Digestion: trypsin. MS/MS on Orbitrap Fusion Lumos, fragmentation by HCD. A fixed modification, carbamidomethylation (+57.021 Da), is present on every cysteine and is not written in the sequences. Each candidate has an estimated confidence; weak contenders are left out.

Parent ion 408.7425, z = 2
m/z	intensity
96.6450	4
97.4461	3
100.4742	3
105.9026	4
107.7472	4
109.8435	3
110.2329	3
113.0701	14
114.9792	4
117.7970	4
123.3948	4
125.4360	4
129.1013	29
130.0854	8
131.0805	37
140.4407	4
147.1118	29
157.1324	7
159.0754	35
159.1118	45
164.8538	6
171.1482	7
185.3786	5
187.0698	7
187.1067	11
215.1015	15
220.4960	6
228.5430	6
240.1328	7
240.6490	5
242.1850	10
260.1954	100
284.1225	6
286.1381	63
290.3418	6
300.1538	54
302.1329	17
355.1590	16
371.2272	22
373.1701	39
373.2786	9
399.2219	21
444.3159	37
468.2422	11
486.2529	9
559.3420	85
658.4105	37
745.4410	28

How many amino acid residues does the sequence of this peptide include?
It contains 8 residues.

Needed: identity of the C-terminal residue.
Lysine, symbol K.

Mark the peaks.
147.11 -> y1 +K; 260.20 -> y2 +L; 373.28 -> y3 +I; 444.32 -> y4 +A; 559.34 -> y5 +D; 658.41 -> y6 +V; 745.44 -> y7 +S; 159.08 -> b2 +AS; 373.17 -> b4 +VD; 129.10 -> y1-H2O; 130.09 -> y1-NH3; 242.19 -> y2-H2O; 240.13 -> b3-H2O; 355.16 -> b4-H2O; 131.08 -> a2; 159.11 -> SV-CO internal; 187.07 -> DA internal; 187.11 -> SV internal; 215.10 -> VD internal; 284.12 -> SVD-H2O internal; 286.14 -> VDA internal; 300.15 -> DAI internal; 302.13 -> SVD internal; 399.22 -> VDAI internal

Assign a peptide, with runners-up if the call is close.
ASVDAILK (confidence 0.99)